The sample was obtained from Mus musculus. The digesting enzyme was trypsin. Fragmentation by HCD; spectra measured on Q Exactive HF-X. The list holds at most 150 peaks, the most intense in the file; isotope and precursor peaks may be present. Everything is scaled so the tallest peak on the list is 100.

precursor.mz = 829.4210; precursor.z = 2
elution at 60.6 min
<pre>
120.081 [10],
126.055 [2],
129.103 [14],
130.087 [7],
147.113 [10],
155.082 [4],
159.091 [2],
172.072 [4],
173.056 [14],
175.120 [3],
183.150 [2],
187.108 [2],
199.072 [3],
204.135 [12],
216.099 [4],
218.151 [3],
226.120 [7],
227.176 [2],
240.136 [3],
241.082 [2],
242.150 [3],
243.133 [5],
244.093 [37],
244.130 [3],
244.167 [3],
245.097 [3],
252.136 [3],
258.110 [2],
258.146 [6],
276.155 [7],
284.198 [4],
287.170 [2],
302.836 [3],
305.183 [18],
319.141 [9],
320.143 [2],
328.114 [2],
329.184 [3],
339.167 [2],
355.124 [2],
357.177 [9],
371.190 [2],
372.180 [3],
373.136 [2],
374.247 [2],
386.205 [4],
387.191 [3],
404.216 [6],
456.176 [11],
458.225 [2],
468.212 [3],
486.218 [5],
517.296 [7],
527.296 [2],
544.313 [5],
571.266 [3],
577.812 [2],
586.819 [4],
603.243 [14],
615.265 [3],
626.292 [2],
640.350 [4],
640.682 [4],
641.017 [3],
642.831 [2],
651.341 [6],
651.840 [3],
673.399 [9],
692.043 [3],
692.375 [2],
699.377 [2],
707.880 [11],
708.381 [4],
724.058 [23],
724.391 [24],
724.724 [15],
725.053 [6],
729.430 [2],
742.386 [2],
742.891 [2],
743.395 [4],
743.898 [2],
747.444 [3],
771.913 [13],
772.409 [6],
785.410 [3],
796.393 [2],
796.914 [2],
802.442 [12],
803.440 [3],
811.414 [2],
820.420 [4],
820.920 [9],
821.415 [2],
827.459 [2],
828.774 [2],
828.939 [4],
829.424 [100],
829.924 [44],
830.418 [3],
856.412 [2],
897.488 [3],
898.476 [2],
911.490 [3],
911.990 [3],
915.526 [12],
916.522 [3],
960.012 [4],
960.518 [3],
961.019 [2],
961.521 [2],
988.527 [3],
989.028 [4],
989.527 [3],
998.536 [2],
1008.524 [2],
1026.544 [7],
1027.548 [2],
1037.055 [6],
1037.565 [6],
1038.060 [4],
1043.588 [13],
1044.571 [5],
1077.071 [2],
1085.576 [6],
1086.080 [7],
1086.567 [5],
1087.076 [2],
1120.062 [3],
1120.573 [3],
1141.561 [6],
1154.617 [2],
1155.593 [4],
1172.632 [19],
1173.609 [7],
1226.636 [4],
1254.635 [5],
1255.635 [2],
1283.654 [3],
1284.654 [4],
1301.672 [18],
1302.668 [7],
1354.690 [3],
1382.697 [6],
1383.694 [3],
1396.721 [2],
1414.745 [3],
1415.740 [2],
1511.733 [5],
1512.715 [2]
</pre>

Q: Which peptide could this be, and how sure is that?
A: DGALEEQIERLQEK
How sure: 99%
Close rivals: -

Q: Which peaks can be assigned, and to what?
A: [(829.424, "precursor++"), (829.924, "precursor++ isotope"), (244.093, "b3+"), (1172.632, "y9+"), (1301.672, "y10+"), (129.103, "y1-H2O+"), (173.056, "b2+"), (771.913, "y13++"), (1043.588, "y8+"), (802.442, "y6+"), (915.526, "y7+"), (707.880, "y11++"), (147.113, "y1+"), (357.177, "b4+"), (673.399, "y5+"), (820.920, "precursor-NH3++"), (130.087, "y1-NH3+"), (1302.668, "y10+ isotope"), (276.155, "y2+"), (517.296, "y4+"), (1382.697, "b12+"), (772.409, "y13++ isotope"), (258.146, "y2-H2O+"), (1141.561, "b10+"), (404.216, "y3+"), (651.341, "y10++"), (486.218, "b5+"), (243.133, "int. LE"), (1511.733, "b13+"), (1254.635, "b11+"), (216.099, "a3+"), (1284.654, "y10-NH3+"), (1155.593, "y9-NH3+"), (586.819, "y9++"), (820.420, "precursor-H2O++"), (386.205, "y3-H2O+"), (743.395, "y12++"), (1226.636, "a11+"), (708.381, "y11++ isotope"), (329.184, "a4+"), (387.191, "y3-NH3+"), (803.440, "y6+ isotope"), (468.212, "b5-H2O+"), (1414.745, "y11+"), (785.410, "y6-NH3+"), (615.265, "b6+"), (651.840, "y10++ isotope"), (242.150, "int. QI"), (916.522, "y7+ isotope"), (1283.654, "y10-H2O+"), (372.180, "int. LEE"), (1383.694, "b12+ isotope"), (830.418, "precursor++ 2nd isotope"), (245.097, "b3+ isotope"), (458.225, "a5+"), (1415.740, "y11+ isotope"), (699.377, "y11-NH3++"), (258.110, "int. EQ"), (856.412, "b8+"), (743.898, "y12++ isotope"), (1154.617, "y9-H2O+"), (527.296, "int. QIER"), (577.812, "y9-H2O++"), (339.167, "b4-H2O+"), (371.190, "int. EQI"), (821.415, "precursor-NH3++ isotope"), (642.831, "y10-NH3++"), (1255.635, "b11+ isotope")]

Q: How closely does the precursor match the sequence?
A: Theory gives m/z 829.4232; the error is then -2.7 ppm.